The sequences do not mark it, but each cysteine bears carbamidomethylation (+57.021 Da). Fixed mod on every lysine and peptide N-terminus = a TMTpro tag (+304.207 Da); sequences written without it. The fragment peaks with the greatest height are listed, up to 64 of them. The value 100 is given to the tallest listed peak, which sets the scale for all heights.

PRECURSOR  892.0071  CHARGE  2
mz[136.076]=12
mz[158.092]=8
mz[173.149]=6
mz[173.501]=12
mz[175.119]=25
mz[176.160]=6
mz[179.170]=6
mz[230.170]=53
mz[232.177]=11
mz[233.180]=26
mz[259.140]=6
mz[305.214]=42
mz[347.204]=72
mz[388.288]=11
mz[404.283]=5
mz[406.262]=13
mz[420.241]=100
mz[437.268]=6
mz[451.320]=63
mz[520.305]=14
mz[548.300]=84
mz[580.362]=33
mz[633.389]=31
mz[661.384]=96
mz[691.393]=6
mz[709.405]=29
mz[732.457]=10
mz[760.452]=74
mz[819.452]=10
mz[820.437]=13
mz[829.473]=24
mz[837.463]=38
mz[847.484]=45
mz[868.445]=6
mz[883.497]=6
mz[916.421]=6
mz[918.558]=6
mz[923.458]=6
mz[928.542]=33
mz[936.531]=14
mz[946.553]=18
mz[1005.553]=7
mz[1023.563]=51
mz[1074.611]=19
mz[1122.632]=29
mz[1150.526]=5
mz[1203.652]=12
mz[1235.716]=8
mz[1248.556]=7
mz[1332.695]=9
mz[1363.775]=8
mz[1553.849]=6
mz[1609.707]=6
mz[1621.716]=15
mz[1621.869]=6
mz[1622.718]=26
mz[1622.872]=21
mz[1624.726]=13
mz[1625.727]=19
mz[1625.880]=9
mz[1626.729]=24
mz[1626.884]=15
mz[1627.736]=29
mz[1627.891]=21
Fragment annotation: {"y1 +K": 451.320, "y2 +E": 580.362, "y3 +E": 709.405, "y4 +Q": 837.463, "y5 +V": 936.531, "y6 +S": 1023.563, "y7 +V": 1122.632, "y8 +I": 1235.716, "y9 +Q": 1363.775, "b1 +D": 420.241, "b2 +Q": 548.300, "b3 +I": 661.384, "b4 +V": 760.452, "b5 +S": 847.484, "b6 +V": 946.553, "b7 +Q": 1074.611, "b8 +E": 1203.652, "b9 +E": 1332.695, "y3-H2O": 691.393, "y4-H2O": 819.452, "y4-NH3": 820.437, "y6-H2O": 1005.553, "b5-H2O": 829.473, "b6-H2O": 928.542, "a2": 520.305, "a3": 633.389, "a4": 732.457, "a6": 918.558, "prec-NH3++": 883.497, "whole tag": 305.214}
Leading candidate: DQIVSVQEEK
Probability correct: 0.99
Modifications: only the fixed ones
Molecular formula: C65[13C]14H133N15[15N]4O26
Theoretical neutral mass: 1782.0020 Da
Precursor mass error: -1.3 ppm
Share of listed intensity explained: 64%
Bonds covered: 9 of 9
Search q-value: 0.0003
Source protein: Shootin-1 (Shtn1, A0MZ67)
Organism: Rattus norvegicus
Order not fixed by the main ion series: none

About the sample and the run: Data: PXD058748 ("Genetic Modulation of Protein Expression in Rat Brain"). The sample under study is from Rattus norvegicus. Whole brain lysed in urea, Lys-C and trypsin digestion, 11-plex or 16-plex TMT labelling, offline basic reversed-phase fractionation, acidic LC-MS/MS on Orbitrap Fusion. Sample conditions: material: whole brain. The protease used was trypsin. The peptide ions were fragmented by HCD; the mass spectrometer was Orbitrap Fusion.